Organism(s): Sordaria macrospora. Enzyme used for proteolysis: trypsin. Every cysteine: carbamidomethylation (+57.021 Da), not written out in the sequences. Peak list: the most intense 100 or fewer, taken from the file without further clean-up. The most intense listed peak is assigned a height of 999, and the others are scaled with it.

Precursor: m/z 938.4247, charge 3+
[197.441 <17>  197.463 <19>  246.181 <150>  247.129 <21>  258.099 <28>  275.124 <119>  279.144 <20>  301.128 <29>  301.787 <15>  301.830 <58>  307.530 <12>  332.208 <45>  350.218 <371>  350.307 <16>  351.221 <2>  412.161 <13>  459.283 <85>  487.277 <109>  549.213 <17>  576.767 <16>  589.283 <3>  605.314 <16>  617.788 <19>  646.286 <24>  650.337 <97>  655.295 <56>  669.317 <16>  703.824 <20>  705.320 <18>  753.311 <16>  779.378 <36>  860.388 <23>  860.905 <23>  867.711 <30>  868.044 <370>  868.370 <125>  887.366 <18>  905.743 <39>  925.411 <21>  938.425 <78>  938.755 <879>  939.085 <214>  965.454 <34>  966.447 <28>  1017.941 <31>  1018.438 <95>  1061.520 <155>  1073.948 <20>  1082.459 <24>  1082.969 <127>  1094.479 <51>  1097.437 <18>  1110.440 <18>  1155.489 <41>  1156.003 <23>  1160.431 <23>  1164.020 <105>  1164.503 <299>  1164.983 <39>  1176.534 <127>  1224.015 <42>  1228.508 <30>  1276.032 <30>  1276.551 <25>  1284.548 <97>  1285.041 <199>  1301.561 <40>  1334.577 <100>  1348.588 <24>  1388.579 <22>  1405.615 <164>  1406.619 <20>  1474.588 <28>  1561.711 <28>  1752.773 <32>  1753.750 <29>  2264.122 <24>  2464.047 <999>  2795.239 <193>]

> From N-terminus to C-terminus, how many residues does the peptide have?
Number of residues: 26.

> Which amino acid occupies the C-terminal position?
Lysine [K].

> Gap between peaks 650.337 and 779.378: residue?
The gap amounts to 129.041; the matching residue is glutamate (E) at residue mass 129.043.

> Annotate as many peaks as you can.
246.181 [y2], 605.314 [y5], 1061.520 [y9], 1176.534 [y10], 646.286 [y11++], 1348.588 [y12], 1405.615 [y13], 1561.711 [y15], 860.388 [y17++], 1017.941 [y20++], 1082.459 [y21++], 1164.020 [y22++], 2464.047 [y23], 867.711 [y24+++], 350.218 [b3], 487.277 [b4], 650.337 [b5], 779.378 [b6], 965.454 [b8], 1094.479 [b9], 655.295 [b12++], 1752.773 [b17], 1155.489 [b22++], 1284.548 [b24++], 1388.579 [y13-NH3], 1073.948 [y21-NH3++], 1224.015 [y23-NH3++], 332.208 [b3-H2O], 617.788 [b11-H2O++], 1276.032 [b24-NH3++], 459.283 [a4], 938.425 [p+++], 247.129 [int. HH-CO], 275.124 [int. HH], 301.128 [int. HY], 351.221 [b3 iso1], 1285.041 [b24++ iso1], 1406.619 [y13 iso1]

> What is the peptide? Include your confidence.
VIHHYEGEEGTGVGGDDNGRETEEVK (high)